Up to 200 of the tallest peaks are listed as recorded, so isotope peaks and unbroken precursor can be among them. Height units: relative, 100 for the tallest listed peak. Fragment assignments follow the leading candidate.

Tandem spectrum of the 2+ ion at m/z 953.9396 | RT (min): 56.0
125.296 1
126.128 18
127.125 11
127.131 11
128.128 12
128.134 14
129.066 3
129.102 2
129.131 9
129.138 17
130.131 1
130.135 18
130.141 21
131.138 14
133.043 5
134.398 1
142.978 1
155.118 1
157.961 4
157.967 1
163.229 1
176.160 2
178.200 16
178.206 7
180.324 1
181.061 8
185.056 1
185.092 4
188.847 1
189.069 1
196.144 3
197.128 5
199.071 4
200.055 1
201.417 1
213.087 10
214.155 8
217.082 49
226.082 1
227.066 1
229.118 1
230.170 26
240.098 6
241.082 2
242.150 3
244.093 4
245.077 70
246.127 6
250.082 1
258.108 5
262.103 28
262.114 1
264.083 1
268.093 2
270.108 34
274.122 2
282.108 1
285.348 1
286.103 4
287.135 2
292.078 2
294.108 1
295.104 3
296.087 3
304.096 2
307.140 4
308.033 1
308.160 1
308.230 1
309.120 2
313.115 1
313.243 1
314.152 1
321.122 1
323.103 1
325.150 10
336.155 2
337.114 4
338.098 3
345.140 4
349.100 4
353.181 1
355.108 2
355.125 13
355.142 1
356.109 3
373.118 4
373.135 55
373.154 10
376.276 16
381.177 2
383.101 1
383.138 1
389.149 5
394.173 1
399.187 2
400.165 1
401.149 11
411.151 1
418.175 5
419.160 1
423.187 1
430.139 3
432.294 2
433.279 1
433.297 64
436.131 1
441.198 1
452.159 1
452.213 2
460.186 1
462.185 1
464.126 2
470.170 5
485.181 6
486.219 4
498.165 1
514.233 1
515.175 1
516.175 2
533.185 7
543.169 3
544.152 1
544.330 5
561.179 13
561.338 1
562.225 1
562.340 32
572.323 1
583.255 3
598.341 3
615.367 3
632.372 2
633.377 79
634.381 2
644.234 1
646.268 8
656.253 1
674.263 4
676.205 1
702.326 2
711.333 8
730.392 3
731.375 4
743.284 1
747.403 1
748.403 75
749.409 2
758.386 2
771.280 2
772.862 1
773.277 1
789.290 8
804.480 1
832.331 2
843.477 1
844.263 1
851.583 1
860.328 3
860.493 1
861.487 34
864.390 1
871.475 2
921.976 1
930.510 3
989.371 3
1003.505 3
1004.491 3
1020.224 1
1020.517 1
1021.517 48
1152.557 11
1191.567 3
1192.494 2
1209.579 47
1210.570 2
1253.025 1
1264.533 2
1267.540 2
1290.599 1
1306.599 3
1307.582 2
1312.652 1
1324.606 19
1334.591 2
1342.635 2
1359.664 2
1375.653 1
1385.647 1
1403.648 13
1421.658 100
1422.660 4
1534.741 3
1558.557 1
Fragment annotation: {"376.276": "y(1)+", "433.297": "y(2)+", "562.340": "y(3)+", "633.377": "y(4)+", "748.403": "y(5)+", "861.487": "y(6)+", "1021.517": "y(7)+", "1152.557": "y(8)+", "1209.579": "y(9)+", "1324.606": "y(10)+", "1421.658": "y(11)+", "711.333": "y(11)++", "1534.741": "y(12)+", "245.077": "b(2)+", "373.135": "b(3)+", "486.219": "b(4)+", "544.330": "y(3)-H2O+", "615.367": "y(4)-H2O+", "730.392": "y(5)-H2O+", "731.375": "y(5)-NH3+", "843.477": "y(6)-H2O+", "1003.505": "y(7)-H2O+", "1004.491": "y(7)-NH3+", "1191.567": "y(9)-H2O+", "1306.599": "y(10)-H2O+", "1307.582": "y(10)-NH3+", "1403.648": "y(11)-H2O+", "702.326": "y(11)-H2O++", "227.066": "b(2)-H2O+", "355.125": "b(3)-H2O+", "356.109": "b(3)-NH3+", "217.082": "a(2)+", "345.140": "a(3)+", "185.092": "internal-PD-CO", "189.069": "internal-GM", "213.087": "internal-PD", "214.155": "internal-QI-CO", "229.118": "internal-ID", "240.098": "internal-EQ-H2O", "242.150": "internal-QI", "246.127": "internal-C(cam)I-CO", "258.108": "internal-EQ", "264.083": "internal-MC(cam)-CO", "270.108": "internal-PDG", "274.122": "internal-C(cam)I", "292.078": "internal-MC(cam)", "304.096": "internal-DGM", "349.100": "internal-GMC(cam)", "389.149": "internal-C(cam)ID", "401.149": "internal-PDGM", "460.186": "internal-C(cam)IDA", "462.185": "internal-GMC(cam)I", "464.126": "internal-DGMC(cam)", "561.179": "internal-PDGMC(cam)", "674.263": "internal-PDGMC(cam)I", "133.043": "immonium C(cam)", "230.170": "tag ion", "126.128": "reporter ion", "127.125": "reporter ion", "127.131": "reporter ion", "128.128": "reporter ion", "128.134": "reporter ion", "129.131": "reporter ion", "129.138": "reporter ion", "130.131": "reporter ion", "130.135": "reporter ion", "130.141": "reporter ion", "131.138": "reporter ion", "634.381": "y(4)+ isotope", "749.409": "y(5)+ isotope", "1422.660": "y(11)+ isotope"}
Putative peptide: DEQIPDGMC(cam)IDAEGK(tmt)
Probability correct: 99%
Close rivals: none
PTMs: carbamidomethylation on C9 and a TMT 6/10/11-plex tag on K15
Molecular formula: C75[13C]4H128N19[15N]O30S2
Cleavages seen: 13 of 14
Source protein: Regucalcin (Rgn, Q64374)
Protein positions: 199-213
Organism: Mus musculus
Precursor neutral mass: 1905.865 Da
Order taken from the database: D1-E2

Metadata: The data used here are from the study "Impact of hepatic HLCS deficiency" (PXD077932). This sample is of Mus musculus origin. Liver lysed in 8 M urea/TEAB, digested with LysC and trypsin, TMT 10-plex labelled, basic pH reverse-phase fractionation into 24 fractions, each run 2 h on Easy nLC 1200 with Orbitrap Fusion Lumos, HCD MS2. The sample: run type: fraction series; material: liver; genotype: Hlcs floxed; time: 24 h fasted; tmt mix: eGFP-injected control and iCre-injected Hlcs liver knockout; fraction: 14. Digestion enzyme: trypsin. Spectra were acquired by HCD fragmentation; the instrument was Orbitrap Fusion Lumos.